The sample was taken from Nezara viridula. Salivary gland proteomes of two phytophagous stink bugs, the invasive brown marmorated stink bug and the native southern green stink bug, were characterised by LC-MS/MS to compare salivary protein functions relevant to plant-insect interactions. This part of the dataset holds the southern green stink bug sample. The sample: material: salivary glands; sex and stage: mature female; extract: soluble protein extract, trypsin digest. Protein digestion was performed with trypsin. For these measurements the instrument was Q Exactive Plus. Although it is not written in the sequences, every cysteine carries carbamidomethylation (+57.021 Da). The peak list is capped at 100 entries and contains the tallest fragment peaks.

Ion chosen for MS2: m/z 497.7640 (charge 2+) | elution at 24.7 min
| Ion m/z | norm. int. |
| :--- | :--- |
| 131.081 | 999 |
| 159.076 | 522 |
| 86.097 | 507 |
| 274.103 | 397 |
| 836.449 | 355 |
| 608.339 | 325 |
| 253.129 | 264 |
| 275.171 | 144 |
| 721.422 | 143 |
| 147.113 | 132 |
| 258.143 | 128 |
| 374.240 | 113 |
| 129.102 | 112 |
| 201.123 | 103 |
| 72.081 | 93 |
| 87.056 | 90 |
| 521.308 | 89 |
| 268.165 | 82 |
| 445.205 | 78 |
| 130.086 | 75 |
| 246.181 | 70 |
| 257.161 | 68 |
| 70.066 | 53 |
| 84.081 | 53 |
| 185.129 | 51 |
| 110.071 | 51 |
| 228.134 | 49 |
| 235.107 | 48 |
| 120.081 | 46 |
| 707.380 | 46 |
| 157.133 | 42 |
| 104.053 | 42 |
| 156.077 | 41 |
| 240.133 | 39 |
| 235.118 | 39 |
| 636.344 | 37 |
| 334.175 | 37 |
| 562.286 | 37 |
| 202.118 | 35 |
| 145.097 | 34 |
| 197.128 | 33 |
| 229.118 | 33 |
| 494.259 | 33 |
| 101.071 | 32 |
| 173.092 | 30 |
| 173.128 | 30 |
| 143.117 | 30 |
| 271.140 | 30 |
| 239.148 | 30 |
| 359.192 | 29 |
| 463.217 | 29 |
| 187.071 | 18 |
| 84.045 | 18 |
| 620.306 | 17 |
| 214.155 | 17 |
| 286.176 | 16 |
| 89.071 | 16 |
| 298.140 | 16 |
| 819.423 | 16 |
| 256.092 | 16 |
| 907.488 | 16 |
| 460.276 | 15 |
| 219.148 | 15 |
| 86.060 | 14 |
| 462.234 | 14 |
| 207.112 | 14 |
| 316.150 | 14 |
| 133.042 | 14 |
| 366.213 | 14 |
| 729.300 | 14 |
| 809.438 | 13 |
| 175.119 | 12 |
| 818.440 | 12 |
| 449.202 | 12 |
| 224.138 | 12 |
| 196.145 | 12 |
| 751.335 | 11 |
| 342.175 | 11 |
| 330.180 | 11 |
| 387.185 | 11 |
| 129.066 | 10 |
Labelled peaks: 147.113: y1, 275.171: y2, 374.240: y3, 521.308: y4, 608.339: y5, 721.422: y6, 836.449: y7, 907.488: y8, 159.076: b2, 274.103: b3, 387.185: b4, 129.102: y1-H2O, 130.086: y1-NH3, 257.161: y2-H2O, 258.143: y2-NH3, 818.440: y7-H2O, 819.423: y7-NH3, 256.092: b3-H2O, 131.081: a2, 359.192: a4, 173.128: internal-IS-CO, 187.071: internal-AD, 201.123: internal-IS, 207.112: internal-SF-CO, 228.134: internal-VQ, 229.118: internal-DI, 235.107: internal-SF, 298.140: internal-DIS-H2O, 316.150: internal-DIS, 334.175: internal-SFV, 462.234: internal-SFVQ, 463.217: internal-DISF, 72.081: immonium V, 84.045: immonium Q-NH3, 84.081: immonium K-NH3, 86.097: immonium L/I, 101.071: immonium Q, 120.081: immonium F
Proposed sequence: SADISFVQK
Est. probability: 0.99
Elemental formula: C44H71N11O15
Mass error: +0.3 ppm
Explained intensity: 75%
Backbone bonds with an ion: 8 of 8
Protein: Uncharacterized protein (NEZAVI_LOCUS11039, A0A9P0MP64)
Location: 3454-3462
Precursor neutral mass: 993.513 Da